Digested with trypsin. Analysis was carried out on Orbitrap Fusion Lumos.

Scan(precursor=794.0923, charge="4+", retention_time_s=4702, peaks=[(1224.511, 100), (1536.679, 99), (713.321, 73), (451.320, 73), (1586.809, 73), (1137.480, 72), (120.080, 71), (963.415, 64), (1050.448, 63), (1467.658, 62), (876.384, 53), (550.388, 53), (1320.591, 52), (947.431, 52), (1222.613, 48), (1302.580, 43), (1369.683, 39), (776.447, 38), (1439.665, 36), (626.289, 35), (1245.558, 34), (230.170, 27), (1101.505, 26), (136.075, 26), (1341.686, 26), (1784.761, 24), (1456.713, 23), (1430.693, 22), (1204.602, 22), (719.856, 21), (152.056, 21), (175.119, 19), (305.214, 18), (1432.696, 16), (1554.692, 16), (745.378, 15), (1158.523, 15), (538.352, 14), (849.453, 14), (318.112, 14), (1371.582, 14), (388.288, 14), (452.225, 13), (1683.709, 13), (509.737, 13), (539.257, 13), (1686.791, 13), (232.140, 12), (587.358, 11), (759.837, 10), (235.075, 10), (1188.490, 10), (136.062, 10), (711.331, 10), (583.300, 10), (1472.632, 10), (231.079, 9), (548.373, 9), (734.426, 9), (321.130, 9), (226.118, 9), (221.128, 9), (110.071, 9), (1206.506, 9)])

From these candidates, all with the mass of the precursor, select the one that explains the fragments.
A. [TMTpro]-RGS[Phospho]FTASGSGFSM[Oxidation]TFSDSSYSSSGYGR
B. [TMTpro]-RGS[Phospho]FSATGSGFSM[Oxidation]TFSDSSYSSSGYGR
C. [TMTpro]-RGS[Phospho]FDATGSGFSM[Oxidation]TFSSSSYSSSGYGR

Which one? C, [TMTpro]-RGS[Phospho]FDATGSGFSM[Oxidation]TFSSSSYSSSGYGR. In terms of matched b and y ions, the counts are 10 for A, 10 for B and 18 for C.

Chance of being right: 0.99
What each peak is: F immonium at 120.080, Y immonium at 136.075, y1 at 175.119, y2 at 232.140, internal-SM[Oxidation] at 235.075, tag ion at 305.214, y4 at 452.225, b6^2 at 509.737, y5 at 539.257, b9-98^2 at 583.300, b3-98 at 587.358, y6 at 626.289, y7 at 713.321, b4-98 at 734.426, b5-98 at 849.453, y8 at 876.384, b5 at 947.431, y9 at 963.415, y10 at 1050.448, b7-18 at 1101.505, y11 at 1137.480, b8-18 at 1158.523, y12-18 at 1206.506, b10-98 at 1222.613, y12 at 1224.511, b9-18 at 1245.558, b10-18 at 1302.580, b10 at 1320.591, b11-98 at 1369.683, y13 at 1371.582, a11 at 1439.665, b12-98 at 1456.713, b11 at 1467.658, y14 at 1472.632, b12-18 at 1536.679, b12 at 1554.692, b13-18 at 1683.709, b14-18 at 1784.761